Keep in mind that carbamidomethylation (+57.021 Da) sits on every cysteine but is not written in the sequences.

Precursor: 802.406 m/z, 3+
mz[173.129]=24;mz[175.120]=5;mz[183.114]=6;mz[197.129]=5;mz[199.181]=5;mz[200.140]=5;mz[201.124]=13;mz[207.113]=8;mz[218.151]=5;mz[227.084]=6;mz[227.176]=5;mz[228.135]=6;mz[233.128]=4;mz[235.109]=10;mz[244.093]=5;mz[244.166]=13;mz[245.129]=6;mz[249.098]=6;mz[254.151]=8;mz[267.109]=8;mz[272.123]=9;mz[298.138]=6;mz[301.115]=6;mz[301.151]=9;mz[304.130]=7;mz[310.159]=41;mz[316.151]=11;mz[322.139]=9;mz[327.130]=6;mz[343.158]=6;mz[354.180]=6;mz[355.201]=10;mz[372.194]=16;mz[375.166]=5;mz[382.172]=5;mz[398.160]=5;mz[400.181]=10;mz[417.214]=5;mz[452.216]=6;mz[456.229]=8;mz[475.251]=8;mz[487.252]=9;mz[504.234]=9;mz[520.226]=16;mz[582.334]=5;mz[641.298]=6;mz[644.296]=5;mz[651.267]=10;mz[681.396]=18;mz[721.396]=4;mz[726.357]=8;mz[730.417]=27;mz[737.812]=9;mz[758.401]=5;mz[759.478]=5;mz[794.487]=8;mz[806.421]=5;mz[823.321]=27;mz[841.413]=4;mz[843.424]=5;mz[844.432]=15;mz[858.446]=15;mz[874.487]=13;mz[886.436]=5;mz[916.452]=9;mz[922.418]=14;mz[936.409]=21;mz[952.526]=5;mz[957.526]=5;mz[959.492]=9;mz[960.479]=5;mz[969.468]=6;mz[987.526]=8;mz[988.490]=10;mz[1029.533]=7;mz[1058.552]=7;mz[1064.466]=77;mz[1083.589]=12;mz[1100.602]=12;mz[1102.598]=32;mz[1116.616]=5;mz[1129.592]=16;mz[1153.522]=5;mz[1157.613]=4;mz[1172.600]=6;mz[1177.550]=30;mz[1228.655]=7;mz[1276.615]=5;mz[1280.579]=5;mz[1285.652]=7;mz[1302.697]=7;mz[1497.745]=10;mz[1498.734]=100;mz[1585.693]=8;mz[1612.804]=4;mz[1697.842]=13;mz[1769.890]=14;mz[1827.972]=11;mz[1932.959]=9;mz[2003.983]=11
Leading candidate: [Formyl]-NAIEHDDIQIVAVNDPFIEPK
Assignment confidence: 0.75
Next best: none of these (prob. 0.25)
Neutral mass: 2404.196 Da
Peak identities:
244.166 y(2)
327.130 internal NDP
355.201 y(3)-18
400.181 internal AVND
487.252 internal PFIE
730.417 y(6)
823.321 b(7)
936.409 b(8)
959.492 y(8)
1058.552 y(9)
1064.466 b(9)
1129.592 y(10)
1177.550 b(10)
1228.655 y(11)
1276.615 b(11)
1932.959 y(17)-17

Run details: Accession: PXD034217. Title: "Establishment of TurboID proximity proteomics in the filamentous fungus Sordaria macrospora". The sample derives from Sordaria macrospora. The sample: material: mycelium; medium: Sordaria Westergaard's medium with 50 nM biotin and 40 mg/L arginine; time: 4 days growth; treatment: biotin boost 10 µM, 30 min; extract: biotin affinity purification (Strep-Tactin). Proteins were cut into peptides with trypsin. Run on Q Exactive HF. Charge deconvolution was applied to those fragments whose charge was readable.